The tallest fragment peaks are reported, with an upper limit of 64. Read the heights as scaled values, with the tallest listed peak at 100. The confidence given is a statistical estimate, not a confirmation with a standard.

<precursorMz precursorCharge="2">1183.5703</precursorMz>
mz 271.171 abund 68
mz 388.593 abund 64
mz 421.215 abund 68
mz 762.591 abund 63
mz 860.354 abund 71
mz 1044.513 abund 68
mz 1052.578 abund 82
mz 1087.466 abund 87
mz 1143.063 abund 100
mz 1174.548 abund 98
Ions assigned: 421.215 y3 +M[Oxidation]VR | 860.354 b7 | 1087.466 b9 +NL | 1174.548 precursor-H2O++
Putative peptide: ESLHDDYNLNIITQTTSM[Oxidation]VR, 60%

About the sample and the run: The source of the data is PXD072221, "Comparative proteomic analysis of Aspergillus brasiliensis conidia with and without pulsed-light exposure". The sample comes from Aspergillus brasiliensis CBS 101740. Recorded for this sample: strain: CBS 101740; material: conidia; treatment: untreated control; dose: 0 J/cm2. The proteins underwent trypsin digestion. MS instrument: Q Exactive HF.